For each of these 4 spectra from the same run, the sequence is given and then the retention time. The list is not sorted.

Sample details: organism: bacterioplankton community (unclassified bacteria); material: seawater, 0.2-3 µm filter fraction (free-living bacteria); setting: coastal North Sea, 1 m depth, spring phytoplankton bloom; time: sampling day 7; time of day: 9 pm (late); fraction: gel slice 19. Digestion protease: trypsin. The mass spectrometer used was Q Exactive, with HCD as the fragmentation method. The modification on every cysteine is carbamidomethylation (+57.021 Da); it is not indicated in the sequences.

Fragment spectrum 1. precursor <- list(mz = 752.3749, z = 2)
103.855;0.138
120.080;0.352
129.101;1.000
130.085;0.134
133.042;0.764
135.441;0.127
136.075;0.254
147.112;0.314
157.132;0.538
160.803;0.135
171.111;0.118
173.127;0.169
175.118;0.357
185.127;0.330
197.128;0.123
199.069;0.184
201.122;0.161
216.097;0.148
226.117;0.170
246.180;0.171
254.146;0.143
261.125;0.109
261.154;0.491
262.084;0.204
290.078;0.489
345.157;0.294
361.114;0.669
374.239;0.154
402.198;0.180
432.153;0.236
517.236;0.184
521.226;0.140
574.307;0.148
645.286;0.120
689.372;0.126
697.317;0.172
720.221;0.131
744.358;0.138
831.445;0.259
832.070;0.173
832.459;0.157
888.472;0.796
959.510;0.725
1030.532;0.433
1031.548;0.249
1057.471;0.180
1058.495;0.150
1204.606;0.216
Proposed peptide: AICEAAGGSLNDVVK
Estimated confidence: secure, 99%
Fragment assignments: y1-H2O 129.101, y9 888.472, immonium C(cam) 133.042, y10 959.510, CEA internal 361.114, a2 157.132, b2 185.127, y1 147.112, b3 345.157, y8 831.445, CEAA internal 432.153, y2 246.180, y1-NH3 130.085
Recorded at 61.1 min

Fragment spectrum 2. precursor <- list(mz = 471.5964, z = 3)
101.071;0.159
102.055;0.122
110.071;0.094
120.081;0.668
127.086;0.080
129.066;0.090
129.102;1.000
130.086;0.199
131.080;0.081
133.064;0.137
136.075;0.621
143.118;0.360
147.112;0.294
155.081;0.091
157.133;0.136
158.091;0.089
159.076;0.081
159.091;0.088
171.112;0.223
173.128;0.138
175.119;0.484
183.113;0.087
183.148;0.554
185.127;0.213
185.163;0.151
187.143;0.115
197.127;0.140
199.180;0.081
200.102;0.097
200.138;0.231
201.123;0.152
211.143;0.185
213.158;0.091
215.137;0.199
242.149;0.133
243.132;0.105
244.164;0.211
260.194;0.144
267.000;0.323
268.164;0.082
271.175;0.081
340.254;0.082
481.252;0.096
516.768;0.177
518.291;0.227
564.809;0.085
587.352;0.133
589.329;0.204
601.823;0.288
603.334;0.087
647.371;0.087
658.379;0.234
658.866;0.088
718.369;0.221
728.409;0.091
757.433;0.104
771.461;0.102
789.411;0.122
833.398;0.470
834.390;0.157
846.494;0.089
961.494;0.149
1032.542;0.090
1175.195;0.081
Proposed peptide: PLGLAKDEATLER
Estimated confidence: secure, 99%
Fragment assignments: a2 183.148, y1 175.119, y7 833.398, y11++ 601.823, y4 518.291, y6 718.369, y5 589.329, b2 211.143, y9++ 516.768, y8 961.494, GLA internal 242.149, immonium E 102.055, y8++ 481.252, y9 1032.542, y1-NH3 158.091, b3 268.164
Recorded at 58.2 min

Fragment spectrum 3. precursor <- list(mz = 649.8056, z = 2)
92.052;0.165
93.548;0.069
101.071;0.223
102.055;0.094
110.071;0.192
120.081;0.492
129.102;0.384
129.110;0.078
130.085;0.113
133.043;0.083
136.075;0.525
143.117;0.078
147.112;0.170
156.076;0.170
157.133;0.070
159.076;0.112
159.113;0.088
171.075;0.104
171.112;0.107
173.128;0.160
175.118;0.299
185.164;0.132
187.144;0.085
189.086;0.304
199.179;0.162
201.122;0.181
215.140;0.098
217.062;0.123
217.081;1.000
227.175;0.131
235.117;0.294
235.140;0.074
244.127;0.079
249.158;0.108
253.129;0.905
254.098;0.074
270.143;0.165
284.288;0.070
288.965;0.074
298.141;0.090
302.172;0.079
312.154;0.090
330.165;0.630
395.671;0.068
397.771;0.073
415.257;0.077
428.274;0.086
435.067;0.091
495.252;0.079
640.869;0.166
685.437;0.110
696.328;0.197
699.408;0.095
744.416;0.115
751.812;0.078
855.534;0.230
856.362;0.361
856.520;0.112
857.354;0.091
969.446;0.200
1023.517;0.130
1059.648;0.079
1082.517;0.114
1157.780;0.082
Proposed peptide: SELLCGTDGLPH
Estimated confidence: secure, 99%
Fragment assignments: b2 217.081, y2 253.129, b3 330.165, y8 856.362, a2 189.086, y2-H2O 235.117, y9 969.446, y7 696.328, immonium H 110.071, y1 156.076, y10 1082.517, immonium E 102.055, b3-H2O 312.154, immonium C(cam) 133.043, a3 302.172
Recorded at 69.3 min

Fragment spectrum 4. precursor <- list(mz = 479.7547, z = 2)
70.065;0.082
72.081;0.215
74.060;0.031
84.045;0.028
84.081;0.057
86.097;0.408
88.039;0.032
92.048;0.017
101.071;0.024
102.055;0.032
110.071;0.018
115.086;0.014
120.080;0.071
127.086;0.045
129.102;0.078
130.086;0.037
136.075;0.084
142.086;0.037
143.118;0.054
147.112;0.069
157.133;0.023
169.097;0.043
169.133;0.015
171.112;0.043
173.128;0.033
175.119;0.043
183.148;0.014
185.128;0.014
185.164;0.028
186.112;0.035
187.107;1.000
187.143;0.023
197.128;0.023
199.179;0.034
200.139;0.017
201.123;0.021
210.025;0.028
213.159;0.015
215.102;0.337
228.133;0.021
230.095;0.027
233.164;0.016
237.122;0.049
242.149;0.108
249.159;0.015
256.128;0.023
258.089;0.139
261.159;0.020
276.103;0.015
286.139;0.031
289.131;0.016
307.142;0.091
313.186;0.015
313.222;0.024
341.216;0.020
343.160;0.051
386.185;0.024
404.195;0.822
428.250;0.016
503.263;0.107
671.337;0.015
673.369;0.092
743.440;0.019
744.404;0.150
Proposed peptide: DVAGLVPCK
Estimated confidence: secure, 99%
Fragment assignments: a2 187.107, y3 404.195, immonium L/I 86.097, b2 215.102, immonium V 72.081, y7 744.404, PC internal 258.089, AGL internal 242.149, y4 503.263, y6 673.369, y2 307.142, immonium P 70.065, y1-H2O 129.102, y1 147.112, immonium K-NH3 84.081, VA-CO internal 143.118, b4 343.160, VA internal 171.112, y1-NH3 130.086, a1 88.039, b3 286.139, LV-CO internal 185.164, PC-CO internal 230.095, y3-H2O 386.185, VP internal 197.128, VAG internal 228.133, VAGL internal 341.216, y2-H2O 289.131, VP-CO internal 169.133, LV internal 213.159
Recorded at 56.7 min